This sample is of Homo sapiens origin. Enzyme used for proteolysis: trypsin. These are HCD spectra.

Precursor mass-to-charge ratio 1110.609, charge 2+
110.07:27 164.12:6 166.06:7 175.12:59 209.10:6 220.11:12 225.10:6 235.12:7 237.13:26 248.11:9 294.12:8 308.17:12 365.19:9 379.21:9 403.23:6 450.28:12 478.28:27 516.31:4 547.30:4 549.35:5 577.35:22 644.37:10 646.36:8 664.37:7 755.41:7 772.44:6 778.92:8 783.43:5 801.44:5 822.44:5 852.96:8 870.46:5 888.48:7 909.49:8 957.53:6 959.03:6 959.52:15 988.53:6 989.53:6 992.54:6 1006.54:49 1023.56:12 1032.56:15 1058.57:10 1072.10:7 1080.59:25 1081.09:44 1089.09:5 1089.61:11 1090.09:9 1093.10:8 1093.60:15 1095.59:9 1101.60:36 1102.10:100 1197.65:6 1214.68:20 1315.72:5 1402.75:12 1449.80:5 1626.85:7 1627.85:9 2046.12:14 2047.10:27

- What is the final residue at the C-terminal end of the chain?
  Arginine, symbol R.

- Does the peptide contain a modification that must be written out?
  Modifications to report: none.

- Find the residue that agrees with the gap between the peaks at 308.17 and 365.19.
  Taking the difference yields 57.02, in agreement with glycine (G), residue mass 57.02.

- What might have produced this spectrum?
  #1 VHAGLVSHSAVRPHQGALVER - 99%

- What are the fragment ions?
  175.12 (y1+), 403.23 (y3+), 516.31 (y4+), 644.37 (y6+), 772.44 (y7+), 909.49 (y8+), 1006.54 (y9+), 778.92 (y14++), 822.44 (y15++), 992.54 (y19++), 237.13 (b2+), 308.17 (b3+), 365.19 (b4+), 478.28 (b5+), 577.35 (b6+), 801.44 (b8+), 1058.57 (b11+), 1214.68 (b12+), 852.96 (b17++), 959.03 (b19++), 1023.56 (b20++), 755.41 (y7-NH3+), 988.53 (y9-H2O+), 1315.72 (y12-NH3+), 1402.75 (y13-NH3+), 1626.85 (y15-NH3+), 646.36 (b7-H2O+), 783.43 (b8-H2O+), 870.46 (b9-H2O+), 1197.65 (b12-NH3+), 450.28 (a5+), 549.35 (a6+), 1101.60 (precursor-H2O++), 1102.10 (precursor-NH3++), 209.10 (int HA), 225.10 (int SH), 235.12 (int PH), 379.21 (int HAGL), 110.07 (imm. H), 989.53 (y9-H2O+ isotope), 1627.85 (y15-NH3+ isotope)